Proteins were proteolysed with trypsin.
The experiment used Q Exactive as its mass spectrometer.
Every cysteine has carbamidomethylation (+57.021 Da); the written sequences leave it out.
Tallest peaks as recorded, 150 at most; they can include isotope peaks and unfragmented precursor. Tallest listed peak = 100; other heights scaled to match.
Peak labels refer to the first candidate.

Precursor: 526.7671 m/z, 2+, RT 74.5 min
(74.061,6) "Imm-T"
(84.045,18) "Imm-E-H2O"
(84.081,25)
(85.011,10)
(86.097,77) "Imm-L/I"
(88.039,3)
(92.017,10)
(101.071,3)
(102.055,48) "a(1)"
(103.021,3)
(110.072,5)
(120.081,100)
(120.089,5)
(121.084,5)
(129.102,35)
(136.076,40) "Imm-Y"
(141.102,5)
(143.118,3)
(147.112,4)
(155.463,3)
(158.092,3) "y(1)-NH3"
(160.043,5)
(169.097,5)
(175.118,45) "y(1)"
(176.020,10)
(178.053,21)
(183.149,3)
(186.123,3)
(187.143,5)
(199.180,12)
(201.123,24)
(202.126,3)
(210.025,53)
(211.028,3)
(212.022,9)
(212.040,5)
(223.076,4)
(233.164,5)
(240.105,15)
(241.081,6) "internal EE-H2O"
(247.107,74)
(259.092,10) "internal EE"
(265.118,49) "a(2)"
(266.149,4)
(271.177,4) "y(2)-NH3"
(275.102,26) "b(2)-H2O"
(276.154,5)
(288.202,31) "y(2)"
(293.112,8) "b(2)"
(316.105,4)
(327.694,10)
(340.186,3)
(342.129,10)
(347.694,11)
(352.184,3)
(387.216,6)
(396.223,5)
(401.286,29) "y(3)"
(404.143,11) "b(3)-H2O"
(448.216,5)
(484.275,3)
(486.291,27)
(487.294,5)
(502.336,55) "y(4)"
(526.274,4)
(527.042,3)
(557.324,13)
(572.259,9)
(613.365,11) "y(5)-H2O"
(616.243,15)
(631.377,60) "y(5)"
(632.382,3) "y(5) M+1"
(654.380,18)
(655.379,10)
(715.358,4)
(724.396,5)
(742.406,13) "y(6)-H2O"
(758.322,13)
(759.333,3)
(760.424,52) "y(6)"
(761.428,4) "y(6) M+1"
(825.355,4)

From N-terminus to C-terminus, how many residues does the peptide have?
Residue count: 8.

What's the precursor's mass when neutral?
Subtract 1.00728 from the m/z and multiply the result by 2: 1051.520 Da.

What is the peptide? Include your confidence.
#1 EYEETLIR: 0.99

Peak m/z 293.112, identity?
The identity of the m/z 293.112 peak is b(2): the first 2 residues (EY), charge 1+.